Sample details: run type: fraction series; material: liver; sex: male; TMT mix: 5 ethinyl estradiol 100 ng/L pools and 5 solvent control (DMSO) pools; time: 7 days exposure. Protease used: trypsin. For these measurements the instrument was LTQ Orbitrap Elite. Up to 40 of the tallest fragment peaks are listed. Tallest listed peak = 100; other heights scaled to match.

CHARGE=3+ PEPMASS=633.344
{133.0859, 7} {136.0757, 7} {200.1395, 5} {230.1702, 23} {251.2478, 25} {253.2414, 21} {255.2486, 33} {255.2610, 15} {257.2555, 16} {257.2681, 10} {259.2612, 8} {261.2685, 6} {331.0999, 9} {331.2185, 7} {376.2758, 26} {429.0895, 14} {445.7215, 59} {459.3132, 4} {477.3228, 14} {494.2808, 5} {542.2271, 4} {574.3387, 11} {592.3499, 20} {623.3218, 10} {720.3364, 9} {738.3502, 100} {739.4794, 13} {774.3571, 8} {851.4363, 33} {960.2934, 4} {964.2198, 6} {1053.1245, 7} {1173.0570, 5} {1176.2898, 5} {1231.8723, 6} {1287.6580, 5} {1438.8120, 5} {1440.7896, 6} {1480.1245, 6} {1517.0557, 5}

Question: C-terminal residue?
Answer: Lysine, i.e. K.

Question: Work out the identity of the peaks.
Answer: 136.0757: immonium Y; 230.1702: whole tag; 331.2185: b1; 376.2758: y1; 459.3132: y2-H2O; 477.3228: y2; 494.2808: b2; 574.3387: y3-H2O; 592.3499: y3; 623.3218: b3; 720.3364: b4-H2O; 738.3502: b4; 851.4363: b5

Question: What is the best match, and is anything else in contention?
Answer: (tmt)-TYEDLLDNLDTK(tmt)
Confidence in the match: very strong, 99%

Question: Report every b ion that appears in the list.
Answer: b1, b2, b3, b4 and b5.